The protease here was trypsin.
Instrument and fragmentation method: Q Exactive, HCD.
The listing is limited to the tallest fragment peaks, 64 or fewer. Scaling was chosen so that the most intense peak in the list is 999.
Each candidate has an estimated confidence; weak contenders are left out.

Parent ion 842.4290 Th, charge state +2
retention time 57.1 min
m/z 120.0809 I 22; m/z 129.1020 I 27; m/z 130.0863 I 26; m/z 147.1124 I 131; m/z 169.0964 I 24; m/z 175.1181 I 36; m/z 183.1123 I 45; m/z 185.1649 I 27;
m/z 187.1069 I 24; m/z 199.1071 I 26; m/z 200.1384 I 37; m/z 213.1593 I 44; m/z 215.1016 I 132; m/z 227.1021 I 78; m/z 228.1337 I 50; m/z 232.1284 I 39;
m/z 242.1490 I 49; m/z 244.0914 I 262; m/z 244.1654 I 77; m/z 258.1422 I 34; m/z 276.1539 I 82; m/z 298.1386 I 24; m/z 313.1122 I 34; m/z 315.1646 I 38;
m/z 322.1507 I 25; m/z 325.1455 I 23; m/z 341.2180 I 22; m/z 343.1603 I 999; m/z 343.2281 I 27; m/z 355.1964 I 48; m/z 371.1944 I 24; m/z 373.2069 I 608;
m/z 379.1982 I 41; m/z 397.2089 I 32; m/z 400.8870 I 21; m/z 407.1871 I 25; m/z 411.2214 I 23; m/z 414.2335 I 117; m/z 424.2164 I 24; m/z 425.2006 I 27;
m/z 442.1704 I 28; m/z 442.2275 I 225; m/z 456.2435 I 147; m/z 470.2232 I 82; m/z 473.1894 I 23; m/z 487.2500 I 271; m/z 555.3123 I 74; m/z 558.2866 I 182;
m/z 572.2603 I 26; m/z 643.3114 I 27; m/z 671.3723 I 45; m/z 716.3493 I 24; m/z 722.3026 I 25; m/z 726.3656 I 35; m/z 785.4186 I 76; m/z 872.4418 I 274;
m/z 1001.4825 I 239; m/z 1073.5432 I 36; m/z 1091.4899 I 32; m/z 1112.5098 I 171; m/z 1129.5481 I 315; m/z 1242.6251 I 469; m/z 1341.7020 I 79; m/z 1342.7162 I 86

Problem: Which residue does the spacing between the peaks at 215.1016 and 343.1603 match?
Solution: With a residue mass of 128.0586, glutamine (Q) matches the gap of 128.0587.

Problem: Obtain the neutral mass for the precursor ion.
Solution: From (m/z − 1.00728) × 2 we get 1682.843 Da.

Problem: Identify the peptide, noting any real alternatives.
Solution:
  VDQVLQESNLANPEK - near certain

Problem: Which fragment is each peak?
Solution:
129.1020 → y1-H2O
130.0863 → y1-NH3
147.1124 → y1
185.1649 → internal VL-CO
187.1069 → a2
199.1071 → internal PE-CO
200.1384 → internal QV-CO
213.1593 → internal VL
215.1016 → b2
227.1021 → internal PE
228.1337 → internal QV
242.1490 → internal LQ
244.0914 → internal DQ
258.1422 → y2-H2O
276.1539 → y2
315.1646 → a3
325.1455 → b3-H2O
341.2180 → internal QVL
343.1603 → b3
355.1964 → y3-H2O
371.1944 → internal LQE
373.2069 → y3
414.2335 → a4
424.2164 → b4-H2O
425.2006 → b4-NH3
442.2275 → b4
456.2435 → internal DQVL
470.2232 → y4-NH3
487.2500 → y4
555.3123 → b5
558.2866 → y5
671.3723 → y6
726.3656 → y13-H2O²⁺
785.4186 → y7
872.4418 → y8
1001.4825 → y9
1112.5098 → y10-NH3
1129.5481 → y10
1242.6251 → y11
1341.7020 → y12
1342.7162 → y12+i

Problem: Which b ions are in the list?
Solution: b2, b3, b4 and b5.

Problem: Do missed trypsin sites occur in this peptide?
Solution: There are none.